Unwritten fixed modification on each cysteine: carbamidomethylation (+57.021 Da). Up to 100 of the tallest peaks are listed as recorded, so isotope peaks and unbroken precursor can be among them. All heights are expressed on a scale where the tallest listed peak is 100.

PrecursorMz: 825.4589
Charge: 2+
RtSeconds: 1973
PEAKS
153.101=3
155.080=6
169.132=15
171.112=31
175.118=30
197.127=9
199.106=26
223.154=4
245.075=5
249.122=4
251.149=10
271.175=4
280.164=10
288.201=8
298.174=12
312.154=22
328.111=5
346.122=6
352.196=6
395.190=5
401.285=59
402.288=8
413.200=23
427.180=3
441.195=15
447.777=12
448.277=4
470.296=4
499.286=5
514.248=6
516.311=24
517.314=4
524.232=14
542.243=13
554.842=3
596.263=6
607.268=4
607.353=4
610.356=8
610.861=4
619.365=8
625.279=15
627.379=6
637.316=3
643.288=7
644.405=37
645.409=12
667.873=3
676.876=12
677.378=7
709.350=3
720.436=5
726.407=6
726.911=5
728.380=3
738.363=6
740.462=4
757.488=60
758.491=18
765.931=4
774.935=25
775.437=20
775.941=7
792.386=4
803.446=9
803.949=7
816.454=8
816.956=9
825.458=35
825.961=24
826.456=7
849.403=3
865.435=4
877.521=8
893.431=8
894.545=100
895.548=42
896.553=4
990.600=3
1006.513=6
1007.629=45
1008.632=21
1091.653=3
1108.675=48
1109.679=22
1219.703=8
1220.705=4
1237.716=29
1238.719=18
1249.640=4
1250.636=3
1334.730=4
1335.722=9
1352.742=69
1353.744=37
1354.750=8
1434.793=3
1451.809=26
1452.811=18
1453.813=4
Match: TPVDETLHLKDIIR [almost certain, 99%]
Modifications: none
Chemical formula: C73H124N20O23
Monoisotopic mass: 1648.9148 Da
Precursor error: -7.0 ppm
Explained intensity: 95%
Source protein: Glutamate--tRNA ligase (gltX, A5FL73)
Organism: Flavobacterium johnsoniae
Observed mass: 1648.903 Da
Annotation: 169.132 int PV-CO, 171.112 a2, 175.118 y1, 197.127 int PV, 199.106 b2, 223.154 int LH-CO, 245.075 int DE, 251.149 int LH, 271.175 y2-NH3, 280.164 b3-H2O, 288.201 y2, 298.174 b3, 312.154 int PVD, 328.111 int DET-H2O, 346.122 int DET, 352.196 int TLH, 395.190 b4-H2O, 401.285 y3, 402.288 y3 M+1, 413.200 b4, 441.195 int PVDE, 447.777 y7++, 448.277 y7++ M+1, 470.296 int LKDI, 499.286 y4-NH3, 514.248 a5, 516.311 y4, 517.314 y4 M+1, 524.232 b5-H2O, 542.243 b5, 554.842 y9++, 610.356 y10-H2O++, 610.861 y10-H2O++ M+1, 619.365 y10++, 625.279 b6-H2O, 627.379 y5-NH3, 643.288 b6, 644.405 y5, 645.409 y5 M+1, 667.873 y11-H2O++, 676.876 y11++, 677.378 y11++ M+1, 726.407 y12++, 726.911 y12++ M+1, 738.363 b7-H2O, 740.462 y6-NH3, 757.488 y6, 758.491 y6 M+1, 765.931 y13-H2O++, 774.935 y13++, 775.437 y13++ M+1, 775.941 y13++ M+2, 816.454 prec-H2O++, 816.956 prec-H2O++ M+1, 825.458 prec++, 825.961 prec++ M+1, 826.456 prec++ M+2, 865.435 a8, 877.521 y7-NH3, 893.431 b8, 894.545 y7, 895.548 y7 M+1, 896.553 y7 M+2, 990.600 y8-NH3, 1006.513 b9, 1007.629 y8, 1008.632 y8 M+1, 1091.653 y9-NH3, 1108.675 y9, 1109.679 y9 M+1, 1219.703 y10-H2O, 1220.705 y10-H2O M+1, 1237.716 y10, 1238.719 y10 M+1, 1249.640 b11, 1250.636 b11 M+1, 1334.730 y11-H2O, 1335.722 y11-NH3, 1352.742 y11, 1353.744 y11 M+1, 1354.750 y11 M+2, 1434.793 y12-NH3, 1451.809 y12, 1452.811 y12 M+1, 1453.813 y12 M+2

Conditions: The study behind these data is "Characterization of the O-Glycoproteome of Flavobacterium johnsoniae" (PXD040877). Sample origin: Flavobacterium johnsoniae UW101. Experimental condition: strain: UW101; material: soluble fraction; extract: SDS-PAGE gel bands, trypsin digest. Proteins were digested with trypsin. Tandem mass spectra were obtained on Orbitrap Fusion Lumos.